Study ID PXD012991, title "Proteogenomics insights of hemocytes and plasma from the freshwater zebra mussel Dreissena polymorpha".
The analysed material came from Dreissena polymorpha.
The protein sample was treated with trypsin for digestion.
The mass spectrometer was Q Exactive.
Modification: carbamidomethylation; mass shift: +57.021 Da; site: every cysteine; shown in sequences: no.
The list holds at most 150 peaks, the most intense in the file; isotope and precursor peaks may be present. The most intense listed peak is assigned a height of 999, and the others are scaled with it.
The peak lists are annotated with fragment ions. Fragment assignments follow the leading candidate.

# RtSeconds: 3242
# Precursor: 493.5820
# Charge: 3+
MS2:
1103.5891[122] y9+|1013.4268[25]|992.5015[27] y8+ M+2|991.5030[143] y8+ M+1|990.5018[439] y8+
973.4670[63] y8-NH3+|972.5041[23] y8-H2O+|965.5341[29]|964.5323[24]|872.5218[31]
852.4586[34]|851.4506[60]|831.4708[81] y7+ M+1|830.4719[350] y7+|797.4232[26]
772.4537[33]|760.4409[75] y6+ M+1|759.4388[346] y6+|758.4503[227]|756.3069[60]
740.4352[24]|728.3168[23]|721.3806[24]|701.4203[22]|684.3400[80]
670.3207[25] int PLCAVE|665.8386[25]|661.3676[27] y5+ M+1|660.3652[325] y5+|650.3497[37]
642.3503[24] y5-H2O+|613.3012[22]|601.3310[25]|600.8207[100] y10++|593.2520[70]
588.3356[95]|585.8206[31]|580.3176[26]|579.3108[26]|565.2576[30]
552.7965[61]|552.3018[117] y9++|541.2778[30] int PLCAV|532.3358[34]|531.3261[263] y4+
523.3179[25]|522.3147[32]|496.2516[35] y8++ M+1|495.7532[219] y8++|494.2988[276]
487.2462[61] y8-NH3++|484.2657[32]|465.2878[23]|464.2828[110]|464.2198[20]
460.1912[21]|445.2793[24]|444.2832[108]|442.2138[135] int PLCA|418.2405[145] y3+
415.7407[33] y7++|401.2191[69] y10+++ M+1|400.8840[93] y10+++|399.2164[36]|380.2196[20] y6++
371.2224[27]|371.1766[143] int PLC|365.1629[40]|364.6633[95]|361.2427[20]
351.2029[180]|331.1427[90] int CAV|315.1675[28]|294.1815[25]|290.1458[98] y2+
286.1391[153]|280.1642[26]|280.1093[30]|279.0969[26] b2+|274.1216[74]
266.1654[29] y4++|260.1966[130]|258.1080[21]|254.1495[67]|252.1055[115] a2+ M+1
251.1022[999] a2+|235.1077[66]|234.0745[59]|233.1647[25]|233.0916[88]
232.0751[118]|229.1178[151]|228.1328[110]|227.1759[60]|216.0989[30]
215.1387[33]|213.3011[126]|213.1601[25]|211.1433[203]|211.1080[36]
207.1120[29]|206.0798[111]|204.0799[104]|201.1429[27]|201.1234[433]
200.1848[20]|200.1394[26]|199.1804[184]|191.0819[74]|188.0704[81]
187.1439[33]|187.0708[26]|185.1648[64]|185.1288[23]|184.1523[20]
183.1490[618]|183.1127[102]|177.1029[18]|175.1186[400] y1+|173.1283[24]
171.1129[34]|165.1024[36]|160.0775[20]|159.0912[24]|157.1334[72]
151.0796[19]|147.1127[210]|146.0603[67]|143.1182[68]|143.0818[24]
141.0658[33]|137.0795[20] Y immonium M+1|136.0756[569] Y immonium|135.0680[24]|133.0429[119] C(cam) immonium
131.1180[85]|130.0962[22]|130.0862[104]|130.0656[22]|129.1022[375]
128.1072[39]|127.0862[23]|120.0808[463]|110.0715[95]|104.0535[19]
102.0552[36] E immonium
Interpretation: DYPLCAVELKDR (confidence 0.99)
PTMs: only the fixed ones | Elemental formula: C64H103N17O21S | Calculated mass: 1477.7235 Da | Cleavages seen: 10 of 11 | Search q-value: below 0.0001 | Protein: Nicastrin (DPMN_001821, A0A9D4MKG8) | Location: 156-167 | Species: Dreissena polymorpha | Neutral mass: 1477.724 Da | Order not fixed by the main ion series: D1-Y2